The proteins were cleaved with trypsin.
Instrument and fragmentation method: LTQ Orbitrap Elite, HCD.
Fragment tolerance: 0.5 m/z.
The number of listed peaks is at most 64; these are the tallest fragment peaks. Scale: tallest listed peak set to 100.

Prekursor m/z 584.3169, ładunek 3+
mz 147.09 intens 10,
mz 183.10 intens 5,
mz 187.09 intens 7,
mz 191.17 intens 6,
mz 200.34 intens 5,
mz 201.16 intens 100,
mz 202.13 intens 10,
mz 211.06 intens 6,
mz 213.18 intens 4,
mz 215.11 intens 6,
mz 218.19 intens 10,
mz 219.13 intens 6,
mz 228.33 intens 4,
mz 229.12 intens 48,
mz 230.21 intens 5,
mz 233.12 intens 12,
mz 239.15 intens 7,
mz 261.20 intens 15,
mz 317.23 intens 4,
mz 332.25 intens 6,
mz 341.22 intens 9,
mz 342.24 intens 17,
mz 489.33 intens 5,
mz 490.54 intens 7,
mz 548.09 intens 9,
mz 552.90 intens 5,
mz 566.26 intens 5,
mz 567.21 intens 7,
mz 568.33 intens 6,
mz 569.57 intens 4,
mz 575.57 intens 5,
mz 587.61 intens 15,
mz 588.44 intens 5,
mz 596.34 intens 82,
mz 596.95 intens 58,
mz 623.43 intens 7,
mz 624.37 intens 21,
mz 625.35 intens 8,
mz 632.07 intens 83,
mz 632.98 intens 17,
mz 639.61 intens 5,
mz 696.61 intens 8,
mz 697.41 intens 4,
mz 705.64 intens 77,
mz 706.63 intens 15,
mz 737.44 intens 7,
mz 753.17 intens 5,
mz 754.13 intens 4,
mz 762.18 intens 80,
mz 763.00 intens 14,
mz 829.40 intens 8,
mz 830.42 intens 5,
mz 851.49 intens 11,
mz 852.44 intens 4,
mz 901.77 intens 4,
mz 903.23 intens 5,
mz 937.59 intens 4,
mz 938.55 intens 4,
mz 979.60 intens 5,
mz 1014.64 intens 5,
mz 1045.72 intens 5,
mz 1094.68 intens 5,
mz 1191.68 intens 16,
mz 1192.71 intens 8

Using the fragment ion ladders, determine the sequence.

The 3+ precursor ion, m/z 584.3169, has neutral mass 1749.929 Da.

y fragments, read from the C-terminus, starting with one water and one proton (19.018):
y1 147.09: +128.07 = K/Q
y2 218.19: +71.10 = A
y3 317.23: +99.04 = V
y5 567.21: +249.98 = a gap (could be C + F, or C + M(+15.99), or H + L/I, or S + Y, in either order)
y6 624.37: +57.16 = G
y7 737.44: +113.07 = L/I
y8 851.49: +114.05 = N
y9 979.60: +128.11 = K/Q
y10 1094.68: +115.08 = D
y11 1191.68: +97.00 = P
Taking the last y ion from MH+ leaves 559.26 = a stretch of undetermined residues

b ions: N-terminus first, starting mass one proton (1.007):
b2 229.12: +228.11 = a gap (could be D + L/I, or E + V, or M + P, or N + N, in either order)
b3 342.24: +113.12 = L/I
b4 489.33: +147.09 = F
b ion 1014.64: +525.31 = a stretch of undetermined residues

Across the two ladders, b 489.33 to the complement of y 1191.68: 70.93 = A

Combined: [228.11 Da]LFAPD(K/Q)NLG[249.98 Da]VA(K/Q). These steps give only the mass of each gap. Leu and Ile weigh the same, so both are written L.

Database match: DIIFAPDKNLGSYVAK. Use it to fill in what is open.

- DI: calculated 228.111, observed 228.11
- SY: calculated 250.095, observed 249.98
Whole peptide: calculated 1749.930 Da, measured 1749.929.

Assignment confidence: 0.99
Matched peaks: 147.09 = y1 | 218.19 = y2 | 317.23 = y3 | 567.21 = y5 | 624.37 = y6 | 737.44 = y7 | 851.49 = y8 | 979.60 = y9 | 490.54 = y9++ | 1094.68 = y10 | 548.09 = y10++ | 1191.68 = y11 | 596.34 = y11++ | 632.07 = y12++ | 705.64 = y13++ | 762.18 = y14++ | 229.12 = b2 | 342.24 = b3 | 489.33 = b4 | 1014.64 = b9 | 587.61 = y11-H2O++ | 696.61 = y13-H2O++ | 211.06 = b2-H2O | 201.16 = a2 | 625.35 = y6 M+1 | 852.44 = y8 M+1 | 1192.71 = y11 M+1